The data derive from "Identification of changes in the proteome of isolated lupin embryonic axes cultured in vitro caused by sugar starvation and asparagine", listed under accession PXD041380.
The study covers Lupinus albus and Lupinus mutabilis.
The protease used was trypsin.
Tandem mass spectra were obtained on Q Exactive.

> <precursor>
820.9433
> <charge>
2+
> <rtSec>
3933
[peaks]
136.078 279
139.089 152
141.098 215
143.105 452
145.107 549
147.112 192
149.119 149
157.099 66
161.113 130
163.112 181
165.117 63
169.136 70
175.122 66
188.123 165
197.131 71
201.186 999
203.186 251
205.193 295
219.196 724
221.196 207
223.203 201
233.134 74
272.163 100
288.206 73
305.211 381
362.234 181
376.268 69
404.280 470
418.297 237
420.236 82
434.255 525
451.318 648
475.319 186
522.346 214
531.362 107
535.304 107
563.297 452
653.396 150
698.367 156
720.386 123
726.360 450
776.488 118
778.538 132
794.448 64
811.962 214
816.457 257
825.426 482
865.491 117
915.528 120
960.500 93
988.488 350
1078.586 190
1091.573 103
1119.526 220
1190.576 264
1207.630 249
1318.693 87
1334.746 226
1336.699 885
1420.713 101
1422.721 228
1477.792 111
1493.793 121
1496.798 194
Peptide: [iTRAQ8plex]-EEYVYMAK[iTRAQ8plex]
How sure: almost certain
Molecular formula: C61[13C]14H117N15[15N]2O21S | Error: -1.3 ppm | Matched intensity: 35% | Bond coverage: 7 of 7 | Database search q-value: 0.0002 | Stretches of unproven order: none
What each peak is:
m/z 451.32: y1
m/z 653.40: y3
m/z 816.46: y4
m/z 915.53: y5
m/z 1078.59: y6
m/z 1207.63: y7
m/z 434.26: b1
m/z 563.30: b2
m/z 726.36: b3
m/z 825.43: b4
m/z 988.49: b5
m/z 1119.53: b6
m/z 1190.58: b7
m/z 535.30: a2
m/z 698.37: a3
m/z 960.50: a5
m/z 136.08: immonium Y
m/z 305.21: cleaved tag